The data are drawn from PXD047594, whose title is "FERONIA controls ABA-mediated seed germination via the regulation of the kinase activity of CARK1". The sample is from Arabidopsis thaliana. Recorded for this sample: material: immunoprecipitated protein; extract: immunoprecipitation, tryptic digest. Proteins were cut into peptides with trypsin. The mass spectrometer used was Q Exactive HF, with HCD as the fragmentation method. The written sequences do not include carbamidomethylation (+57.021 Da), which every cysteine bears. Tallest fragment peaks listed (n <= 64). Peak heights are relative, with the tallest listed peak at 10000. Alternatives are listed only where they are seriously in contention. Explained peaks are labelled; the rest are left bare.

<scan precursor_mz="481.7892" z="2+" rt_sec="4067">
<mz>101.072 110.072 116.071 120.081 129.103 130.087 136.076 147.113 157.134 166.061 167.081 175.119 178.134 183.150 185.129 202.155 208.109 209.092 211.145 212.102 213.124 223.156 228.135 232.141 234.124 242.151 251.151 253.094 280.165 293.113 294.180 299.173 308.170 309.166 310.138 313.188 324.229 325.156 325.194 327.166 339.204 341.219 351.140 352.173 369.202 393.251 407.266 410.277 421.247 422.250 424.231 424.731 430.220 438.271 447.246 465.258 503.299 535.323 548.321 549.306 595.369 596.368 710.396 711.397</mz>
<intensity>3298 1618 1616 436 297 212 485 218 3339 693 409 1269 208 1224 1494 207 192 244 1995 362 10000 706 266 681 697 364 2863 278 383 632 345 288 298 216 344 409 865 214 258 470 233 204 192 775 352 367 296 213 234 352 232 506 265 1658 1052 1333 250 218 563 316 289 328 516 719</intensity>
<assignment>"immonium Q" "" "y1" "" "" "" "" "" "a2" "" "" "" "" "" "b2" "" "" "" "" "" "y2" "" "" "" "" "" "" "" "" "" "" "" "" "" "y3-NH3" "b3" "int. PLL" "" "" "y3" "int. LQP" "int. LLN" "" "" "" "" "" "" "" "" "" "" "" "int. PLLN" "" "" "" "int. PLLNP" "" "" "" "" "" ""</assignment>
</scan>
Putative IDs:
#1 ALQPLLNPP | 98%
Modified residues: none | Elemental formula: C45H75N11O12 | Precursor error: +4.3 ppm | Backbone bonds with an ion: 5 of 8 | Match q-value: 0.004 | Observed mass: 961.564 Da | Order taken from the database: A1-L2, P4-L6